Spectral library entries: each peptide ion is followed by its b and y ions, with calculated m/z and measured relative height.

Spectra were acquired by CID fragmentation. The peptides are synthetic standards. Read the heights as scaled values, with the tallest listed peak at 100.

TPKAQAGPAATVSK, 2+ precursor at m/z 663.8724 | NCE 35
234.145 5 "y2"
327.203 6 "b3"
327.682 2 "b7^2+"
333.213 3 "y3"
398.240 8 "b4"
434.261 6 "y4"
497.769 2 "b11^2+"
505.298 3 "y5"
526.298 7 "b5"
547.304 1 "b12^2+"
564.822 100 "y12^2+"
590.820 1 "b13^2+"
597.336 14 "b6"
613.349 18 "y13^2+"
654.357 21 "b7"
673.388 7 "y7"
730.409 29 "y8"
801.446 23 "y9"
822.447 3 "b9"
893.484 5 "b10"
929.505 16 "y10"
994.532 4 "b11"
1000.542 31 "y11"
1093.600 9 "b12"
1128.637 5 "y12"
1180.632 3 "b13"

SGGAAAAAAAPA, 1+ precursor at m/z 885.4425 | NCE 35
486.231 2 "b7"
557.268 5 "b8"
628.305 15 "b9"
699.342 100 "b10"
796.395 1 "b11"

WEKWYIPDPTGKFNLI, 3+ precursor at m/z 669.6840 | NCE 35
316.129 2 "b2"
445.261 22 "y8^2+"
453.729 9 "b6^2+"
502.255 2 "b7^2+"
551.301 100 "y10^2+"
559.769 12 "b8^2+"
607.843 8 "y11^2+"
630.303 2 "b4"
634.392 1 "y5"
658.819 2 "b10^2+"
691.414 4 "y6"
782.414 1 "y13^2+"
792.461 3 "y7"
793.367 6 "b5"
824.912 1 "b13^2+"
846.461 11 "y14^2+"
881.933 3 "b14^2+"
889.514 23 "y8"
906.451 50 "b6"
910.983 1 "y15^2+"
938.475 24 "b15^2+"
1004.541 3 "y9"
1101.594 10 "y10"
1118.531 9 "b8"

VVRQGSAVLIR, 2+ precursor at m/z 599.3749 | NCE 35
175.119 17 "y1"
199.144 4 "b2"
270.666 5 "b5^2+"
286.200 1 "y5^2+"
288.203 14 "y2"
329.716 2 "y6^2+"
349.701 2 "b7^2+"
355.245 8 "b3"
399.235 9 "b8^2+"
401.287 13 "y3"
455.777 9 "b9^2+"
483.304 8 "b4"
500.355 6 "y4"
512.319 3 "b10^2+"
540.325 7 "b5"
549.841 5 "y10^2+"
571.393 19 "y5"
627.357 5 "b6"
658.425 8 "y6"
698.394 38 "b7"
715.446 25 "y7"
797.463 100 "b8"
843.505 21 "y8"
910.547 82 "b9"
1023.631 74 "b10"
1098.674 1 "y10"

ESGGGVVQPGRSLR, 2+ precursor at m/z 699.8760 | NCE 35
288.203 2 "y2"
375.235 5 "y3"
407.238 2 "y7^2+"
456.772 4 "y8^2+"
487.215 3 "b6"
506.307 2 "y9^2+"
534.817 3 "y10^2+"
563.328 4 "y11^2+"
586.283 2 "b7"
591.839 9 "y12^2+"
635.355 100 "y13^2+"
685.410 17 "y6"
714.342 1 "b8"
813.469 4 "y7"
912.537 3 "y8"
1024.517 4 "b11"
1111.549 2 "b12"
1224.633 13 "b13"